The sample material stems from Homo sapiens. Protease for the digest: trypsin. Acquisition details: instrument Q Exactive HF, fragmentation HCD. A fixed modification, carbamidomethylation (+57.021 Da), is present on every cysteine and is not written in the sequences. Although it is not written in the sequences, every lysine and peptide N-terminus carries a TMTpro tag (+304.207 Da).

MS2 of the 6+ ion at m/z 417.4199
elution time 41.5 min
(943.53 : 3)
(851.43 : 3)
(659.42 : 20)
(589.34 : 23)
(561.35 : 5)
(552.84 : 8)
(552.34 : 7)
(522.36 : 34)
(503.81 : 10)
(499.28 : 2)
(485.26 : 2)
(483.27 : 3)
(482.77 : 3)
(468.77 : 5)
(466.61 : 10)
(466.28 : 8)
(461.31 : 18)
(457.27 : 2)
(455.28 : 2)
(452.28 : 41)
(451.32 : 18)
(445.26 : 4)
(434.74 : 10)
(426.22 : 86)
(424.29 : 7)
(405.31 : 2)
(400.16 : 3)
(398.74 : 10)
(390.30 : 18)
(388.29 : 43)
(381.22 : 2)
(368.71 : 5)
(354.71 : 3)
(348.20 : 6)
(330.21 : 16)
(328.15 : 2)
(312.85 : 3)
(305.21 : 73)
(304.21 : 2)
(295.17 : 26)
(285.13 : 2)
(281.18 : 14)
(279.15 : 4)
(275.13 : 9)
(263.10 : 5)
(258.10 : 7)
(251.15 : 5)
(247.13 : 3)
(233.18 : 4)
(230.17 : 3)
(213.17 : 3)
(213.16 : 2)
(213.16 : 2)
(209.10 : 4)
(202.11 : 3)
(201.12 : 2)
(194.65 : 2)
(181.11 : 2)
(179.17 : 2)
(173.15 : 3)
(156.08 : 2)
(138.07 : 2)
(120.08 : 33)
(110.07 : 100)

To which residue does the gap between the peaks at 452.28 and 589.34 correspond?
The spacing comes out at 137.06. That corresponds to histidine (H), residue mass 137.06.

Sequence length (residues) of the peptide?
A total of 13 residues.

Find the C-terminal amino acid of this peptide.
Lysine, written K.

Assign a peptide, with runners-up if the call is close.
FHFDIKPPLHHAK
Estimated confidence: 99%

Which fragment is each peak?
110.07  immonium H
120.08  immonium F
181.11  internal HA-28
209.10  internal HA
247.13  internal HH-28
251.15  internal LH
263.10  internal FD
275.13  internal HH
285.13  internal HF
295.17  b2^2
305.21  intact tag
330.21  y3^2
348.20  internal PLH
368.71  b3^2
398.74  y4^2
400.16  internal HFD
424.29  a1
426.22  b4^2
445.26  internal PPLH
451.32  y1
452.28  b1
455.28  y5^2
466.28  b6^3
466.61  b6^3+i
482.77  b5^2
483.27  b5^2+i
485.26  internal PLHH
503.81  y6^2
522.36  y2
552.34  y7^2
552.84  y7^2+i
561.35  a2
589.34  b2
659.42  y3

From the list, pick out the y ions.
y1, y2, y3, y4, y5, y6 and y7.

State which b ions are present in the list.
b1, b2, b3, b4, b5 and b6.

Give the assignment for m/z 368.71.
It is b3^2 at m/z 368.71: the first 3 residues (FHF), charge 2+.